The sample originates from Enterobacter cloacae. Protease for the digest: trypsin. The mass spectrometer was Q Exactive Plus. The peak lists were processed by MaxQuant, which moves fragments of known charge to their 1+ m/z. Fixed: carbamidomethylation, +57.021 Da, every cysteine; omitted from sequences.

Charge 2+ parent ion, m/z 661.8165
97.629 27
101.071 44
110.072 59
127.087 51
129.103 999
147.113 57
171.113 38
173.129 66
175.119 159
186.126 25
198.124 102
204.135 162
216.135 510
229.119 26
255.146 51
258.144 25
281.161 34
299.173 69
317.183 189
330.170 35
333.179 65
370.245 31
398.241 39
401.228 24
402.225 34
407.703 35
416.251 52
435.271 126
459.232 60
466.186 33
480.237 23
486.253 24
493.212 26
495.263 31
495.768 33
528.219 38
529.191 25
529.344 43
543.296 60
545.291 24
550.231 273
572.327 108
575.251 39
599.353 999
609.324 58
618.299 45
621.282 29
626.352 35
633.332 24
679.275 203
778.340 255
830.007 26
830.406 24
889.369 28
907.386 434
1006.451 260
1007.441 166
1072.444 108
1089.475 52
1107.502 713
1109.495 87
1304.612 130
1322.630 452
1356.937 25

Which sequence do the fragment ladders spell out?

A neutral mass of 1321.618 Da follows from the precursor at m/z 661.8165 with charge 2+.

y ladder, starting at 19.018 for water plus a proton, read from the C-terminus:
y1 147.113: +128.095 = K
y2 204.135: +57.022 = G
y3 333.179: +129.044 = E
y4 493.212: +160.033 = C(+57.02)
y5 550.231: +57.019 = G
y6 679.275: +129.044 = E
y7 778.340: +99.065 = V
y8 907.386: +129.046 = E
y9 1006.451: +99.065 = V
y10 1107.502: +101.051 = T
Final y -> MH+: 215.12 = a gap that could be K + S

In the b series, reading runs from the N-terminus and begins at a proton (1.007):
b2 216.135: +215.128 = a gap that could be K + S
b3 317.183: +101.048 = T
b4 416.251: +99.068 = V
b5 545.291: +129.040 = E

These singly charged ions give only part of the sequence: <gap 215.128>TVEVEGCEGK.

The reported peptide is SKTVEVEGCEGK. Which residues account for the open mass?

215.128: SK, 215.127 by calculation
Total: 1321.618 Da calculated, 1321.618 Da from the precursor.

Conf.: very high, 99%
Peaks accounted for:
129.103: y1-H2O
147.113: y1
186.126: y2-H2O
198.124: b2-H2O
204.135: y2
216.135: b2
229.119: internal-VE
299.173: b3-H2O
317.183: b3
330.170: internal-TVE
333.179: y3
398.241: b4-H2O
416.251: b4
493.212: y4
545.291: b5
550.231: y5
618.299: y11 2+
626.352: b6-H2O
679.275: y6
778.340: y7
889.369: y8-H2O
907.386: y8
1006.451: y9
1107.502: y10
1322.630: p